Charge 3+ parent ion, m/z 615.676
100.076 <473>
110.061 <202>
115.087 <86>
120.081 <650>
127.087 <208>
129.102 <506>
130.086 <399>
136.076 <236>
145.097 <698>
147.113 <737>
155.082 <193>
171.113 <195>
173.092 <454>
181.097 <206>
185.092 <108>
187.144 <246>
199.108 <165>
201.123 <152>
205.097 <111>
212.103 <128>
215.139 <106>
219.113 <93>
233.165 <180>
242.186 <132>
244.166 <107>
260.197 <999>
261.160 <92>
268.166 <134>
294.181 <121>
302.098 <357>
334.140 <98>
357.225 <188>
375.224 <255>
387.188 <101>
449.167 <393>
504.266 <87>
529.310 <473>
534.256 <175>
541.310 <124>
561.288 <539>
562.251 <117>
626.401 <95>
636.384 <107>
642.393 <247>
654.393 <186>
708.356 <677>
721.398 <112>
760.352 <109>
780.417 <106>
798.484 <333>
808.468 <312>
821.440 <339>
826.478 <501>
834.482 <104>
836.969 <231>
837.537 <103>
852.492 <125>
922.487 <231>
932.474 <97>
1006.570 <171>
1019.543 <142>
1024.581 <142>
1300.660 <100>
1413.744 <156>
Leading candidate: ATLSRIPSPTLFGEDIK
Certainty: 99%
PTMs: none
Elemental formula: C83H137N21O26
Monoisotopic mass: 1844.0044 Da
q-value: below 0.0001
Protein: Sucrase-isomaltase, intestinal (Sis, F8VQM5)
Species: Mus musculus
Identified fragments:
100.076 <473> ?
110.061 <202> ?
115.087 <86> ?
120.081 <650> F immonium
127.087 <208> ?
129.102 <506> y1-18
130.086 <399> y1-17
136.076 <236> ?
145.097 <698> a2
147.113 <737> y1
155.082 <193> b2-18
171.113 <195> int PT-28
173.092 <454> b2
181.097 <206> int PT-18
185.092 <108> int PS
187.144 <246> int TL-28
199.108 <165> int PT
201.123 <152> int LS
205.097 <111> int FG
212.103 <128> ?
215.139 <106> int TL
219.113 <93> ?
233.165 <180> int LF-28
242.186 <132> y2-18
244.166 <107> ?
260.197 <999> y2
261.160 <92> int LF
268.166 <134> b3-18
294.181 <121> ?
302.098 <357> int GED
334.140 <98> int FGE
357.225 <188> int LSR
375.224 <255> y3
387.188 <101> ?
449.167 <393> int FGED
504.266 <87> y4
529.310 <473> b5
534.256 <175> ?
541.310 <124> ?
561.288 <539> y5
562.251 <117> ?
626.401 <95> ?
636.384 <107> ?
642.393 <247> b6
654.393 <186> ?
708.356 <677> y6
721.398 <112> ?
760.352 <109> ?
780.417 <106> ?
798.484 <333> a8
808.468 <312> b8-18
821.440 <339> y7
826.478 <501> b8
834.482 <104> ?
836.969 <231> y15^2
837.537 <103> ?
852.492 <125> ?
922.487 <231> y8
932.474 <97> ?
1006.570 <171> b10-18
1019.543 <142> y9
1024.581 <142> b10
1300.660 <100> ?
1413.744 <156> ?

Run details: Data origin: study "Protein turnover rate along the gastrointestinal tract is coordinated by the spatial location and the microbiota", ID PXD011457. Sample origin: Mus musculus. Conditions of this sample: fraction: SAX fraction pH 11. The proteins were cleaved with trypsin. Ion dissociation was performed by HCD.